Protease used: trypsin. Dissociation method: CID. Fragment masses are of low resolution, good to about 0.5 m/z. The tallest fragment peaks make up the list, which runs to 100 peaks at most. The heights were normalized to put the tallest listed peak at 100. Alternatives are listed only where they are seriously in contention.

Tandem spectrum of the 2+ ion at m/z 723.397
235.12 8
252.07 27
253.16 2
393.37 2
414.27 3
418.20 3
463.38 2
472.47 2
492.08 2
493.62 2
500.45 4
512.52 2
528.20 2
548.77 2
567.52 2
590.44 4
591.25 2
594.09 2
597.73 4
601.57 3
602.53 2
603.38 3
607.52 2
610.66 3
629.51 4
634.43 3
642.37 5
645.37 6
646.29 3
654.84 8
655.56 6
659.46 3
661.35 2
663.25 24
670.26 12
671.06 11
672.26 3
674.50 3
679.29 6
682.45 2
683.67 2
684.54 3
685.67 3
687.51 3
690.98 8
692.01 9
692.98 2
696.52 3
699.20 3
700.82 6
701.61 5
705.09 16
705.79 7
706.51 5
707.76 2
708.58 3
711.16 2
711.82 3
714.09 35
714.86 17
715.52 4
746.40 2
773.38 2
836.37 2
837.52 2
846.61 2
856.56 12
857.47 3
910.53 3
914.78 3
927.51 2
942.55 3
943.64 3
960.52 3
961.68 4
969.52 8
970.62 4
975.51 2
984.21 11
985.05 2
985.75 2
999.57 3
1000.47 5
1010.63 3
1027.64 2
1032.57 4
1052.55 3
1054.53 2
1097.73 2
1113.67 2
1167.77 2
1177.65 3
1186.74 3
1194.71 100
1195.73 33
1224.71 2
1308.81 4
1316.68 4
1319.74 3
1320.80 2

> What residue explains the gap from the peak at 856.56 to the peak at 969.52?
The interval measures 112.96 and matches leucine or isoleucine (L/I), residue mass 113.08.

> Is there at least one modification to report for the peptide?
No.

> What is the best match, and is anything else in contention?
HNPQITINNPGIK (0.99)

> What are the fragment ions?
[(235.12, "b2-NH3"), (252.07, "b2"), (414.27, "y4"), (642.37, "y6"), (654.84, "y12^2+"), (663.25, "a6"), (714.09, "precursor-H2O^2+"), (856.56, "y8"), (857.47, "y8 iso1"), (969.52, "y9"), (970.62, "y9 iso1"), (1032.57, "b9"), (1177.65, "y11-NH3"), (1194.71, "y11"), (1195.73, "y11 iso1"), (1308.81, "y12")]

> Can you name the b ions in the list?
b2 and b9.

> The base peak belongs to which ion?
Assignment for m/z 1194.71: y11, i.e. the last 11 residues (PQITINNPGIK), charge 1+.

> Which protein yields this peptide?
Uncharacterized protein (NWMN_0999, A0A0H3K848), residues 230 to 242.

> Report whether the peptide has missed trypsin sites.
None present.